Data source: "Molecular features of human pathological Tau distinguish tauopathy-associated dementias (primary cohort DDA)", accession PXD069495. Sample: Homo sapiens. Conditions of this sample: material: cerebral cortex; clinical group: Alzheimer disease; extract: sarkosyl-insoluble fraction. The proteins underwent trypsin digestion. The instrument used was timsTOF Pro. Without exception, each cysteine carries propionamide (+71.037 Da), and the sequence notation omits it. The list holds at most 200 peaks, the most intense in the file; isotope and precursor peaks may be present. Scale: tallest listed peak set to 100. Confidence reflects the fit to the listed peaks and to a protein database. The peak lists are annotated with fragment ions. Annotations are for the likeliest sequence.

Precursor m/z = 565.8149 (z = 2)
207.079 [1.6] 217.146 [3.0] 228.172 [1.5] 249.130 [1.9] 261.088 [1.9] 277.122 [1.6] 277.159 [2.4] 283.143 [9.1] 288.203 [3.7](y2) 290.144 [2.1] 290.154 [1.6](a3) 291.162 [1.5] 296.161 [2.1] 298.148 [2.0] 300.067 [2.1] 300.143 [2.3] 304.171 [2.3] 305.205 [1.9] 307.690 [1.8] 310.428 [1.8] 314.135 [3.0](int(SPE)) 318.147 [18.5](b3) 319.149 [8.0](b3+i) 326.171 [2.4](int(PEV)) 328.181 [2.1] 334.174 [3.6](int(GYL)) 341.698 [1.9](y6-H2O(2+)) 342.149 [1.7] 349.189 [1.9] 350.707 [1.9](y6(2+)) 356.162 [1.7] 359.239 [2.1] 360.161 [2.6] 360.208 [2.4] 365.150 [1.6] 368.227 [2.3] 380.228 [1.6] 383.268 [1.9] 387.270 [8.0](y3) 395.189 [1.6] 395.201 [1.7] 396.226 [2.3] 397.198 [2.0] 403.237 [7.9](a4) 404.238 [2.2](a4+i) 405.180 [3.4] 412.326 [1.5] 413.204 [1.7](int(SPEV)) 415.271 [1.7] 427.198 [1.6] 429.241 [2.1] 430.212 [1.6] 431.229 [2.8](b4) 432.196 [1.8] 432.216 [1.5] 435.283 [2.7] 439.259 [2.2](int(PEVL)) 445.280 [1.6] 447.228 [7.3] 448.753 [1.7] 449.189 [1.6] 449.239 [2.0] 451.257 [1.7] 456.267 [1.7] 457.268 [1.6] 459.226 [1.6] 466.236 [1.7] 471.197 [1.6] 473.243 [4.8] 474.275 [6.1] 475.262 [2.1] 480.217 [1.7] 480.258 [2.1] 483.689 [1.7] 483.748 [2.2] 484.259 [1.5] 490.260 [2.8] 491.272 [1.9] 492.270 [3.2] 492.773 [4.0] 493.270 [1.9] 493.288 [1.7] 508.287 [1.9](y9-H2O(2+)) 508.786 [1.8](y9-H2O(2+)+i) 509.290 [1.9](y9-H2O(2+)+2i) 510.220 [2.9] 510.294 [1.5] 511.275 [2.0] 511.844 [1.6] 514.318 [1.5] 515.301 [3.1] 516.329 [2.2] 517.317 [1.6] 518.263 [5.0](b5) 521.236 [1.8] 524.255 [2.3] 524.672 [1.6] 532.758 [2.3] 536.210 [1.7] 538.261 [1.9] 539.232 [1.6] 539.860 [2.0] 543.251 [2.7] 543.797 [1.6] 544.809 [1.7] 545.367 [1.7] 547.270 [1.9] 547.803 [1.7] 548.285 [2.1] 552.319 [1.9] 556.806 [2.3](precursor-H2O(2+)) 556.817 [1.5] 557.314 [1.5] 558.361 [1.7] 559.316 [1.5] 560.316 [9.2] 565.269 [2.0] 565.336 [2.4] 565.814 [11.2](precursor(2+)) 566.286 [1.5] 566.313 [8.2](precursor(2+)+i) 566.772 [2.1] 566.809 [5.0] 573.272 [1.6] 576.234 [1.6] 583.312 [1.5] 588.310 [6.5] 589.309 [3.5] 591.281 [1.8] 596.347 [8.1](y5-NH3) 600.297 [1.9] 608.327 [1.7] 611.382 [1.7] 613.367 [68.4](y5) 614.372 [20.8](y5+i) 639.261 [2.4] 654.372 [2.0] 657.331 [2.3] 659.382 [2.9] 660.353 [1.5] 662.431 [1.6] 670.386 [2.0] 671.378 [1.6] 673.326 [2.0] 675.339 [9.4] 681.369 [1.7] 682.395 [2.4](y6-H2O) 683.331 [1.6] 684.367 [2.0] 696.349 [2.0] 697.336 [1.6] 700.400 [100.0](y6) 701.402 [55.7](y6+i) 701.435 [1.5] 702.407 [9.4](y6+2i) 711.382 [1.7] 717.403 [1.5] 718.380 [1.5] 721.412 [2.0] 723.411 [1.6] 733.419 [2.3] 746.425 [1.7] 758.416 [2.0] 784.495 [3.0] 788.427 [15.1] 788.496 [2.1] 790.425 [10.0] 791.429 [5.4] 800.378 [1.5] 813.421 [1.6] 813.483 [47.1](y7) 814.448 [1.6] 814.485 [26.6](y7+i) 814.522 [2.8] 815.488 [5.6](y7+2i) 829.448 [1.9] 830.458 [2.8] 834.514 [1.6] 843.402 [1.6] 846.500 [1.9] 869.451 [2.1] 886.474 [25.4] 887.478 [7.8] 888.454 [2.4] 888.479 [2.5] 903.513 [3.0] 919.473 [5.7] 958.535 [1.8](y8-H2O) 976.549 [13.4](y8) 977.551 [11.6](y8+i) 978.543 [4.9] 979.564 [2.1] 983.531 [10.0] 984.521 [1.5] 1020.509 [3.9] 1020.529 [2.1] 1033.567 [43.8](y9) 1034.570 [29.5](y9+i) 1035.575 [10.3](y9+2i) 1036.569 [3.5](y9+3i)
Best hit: PGYLSPEVLR (prob. 99%)
PTMs: none | Calculated mass: 1129.6132 Da | Share of listed intensity explained: 57% | Precursor neutral mass: 1129.615 Da | Cleavage: one end was not made by the enzyme | Residues whose order the peaks leave open: P6-E7, L9-R10